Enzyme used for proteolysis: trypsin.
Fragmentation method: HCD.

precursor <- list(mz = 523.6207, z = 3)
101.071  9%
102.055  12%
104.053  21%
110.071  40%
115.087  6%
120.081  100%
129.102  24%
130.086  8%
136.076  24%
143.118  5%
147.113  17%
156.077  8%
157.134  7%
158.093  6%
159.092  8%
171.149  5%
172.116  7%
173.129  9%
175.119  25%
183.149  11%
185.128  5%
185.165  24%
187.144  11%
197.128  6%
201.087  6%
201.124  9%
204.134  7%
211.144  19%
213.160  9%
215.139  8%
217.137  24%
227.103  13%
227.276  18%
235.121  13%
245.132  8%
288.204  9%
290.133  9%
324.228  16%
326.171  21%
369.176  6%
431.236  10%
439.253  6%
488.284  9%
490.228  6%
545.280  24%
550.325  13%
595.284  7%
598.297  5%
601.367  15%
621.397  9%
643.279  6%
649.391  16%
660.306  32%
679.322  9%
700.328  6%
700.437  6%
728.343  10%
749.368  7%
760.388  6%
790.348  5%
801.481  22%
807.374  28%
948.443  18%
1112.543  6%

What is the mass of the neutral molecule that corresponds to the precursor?
1567.840 Da. Working: subtract the proton mass 1.00728 from the m/z, then multiply by 3.

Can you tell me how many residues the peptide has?
Residue count: 14.

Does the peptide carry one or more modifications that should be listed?
No, nothing to report.

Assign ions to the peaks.
175.119 is y1 +R, 431.236 is y4 +GQA, 545.280 is y5 +N, 660.306 is y6 +D, 807.374 is y7 +F, 211.144 is b2 +PL, 324.228 is b3 +L, 550.325 is b5 +PE, 649.391 is b6 +V, 158.093 is y1-NH3, 643.279 is y6-NH3, 790.348 is y7-NH3, 183.149 is a2, 621.397 is a6, 326.171 is internal PEV, 439.253 is internal LPEV, 490.228 is internal LFDN, 101.071 is immonium Q, 102.055 is immonium E, 120.081 is immonium F

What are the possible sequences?
PLLPEVLFDNGQAR
How sure: very strong, 99%
Other contenders: -

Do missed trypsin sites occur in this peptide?
None.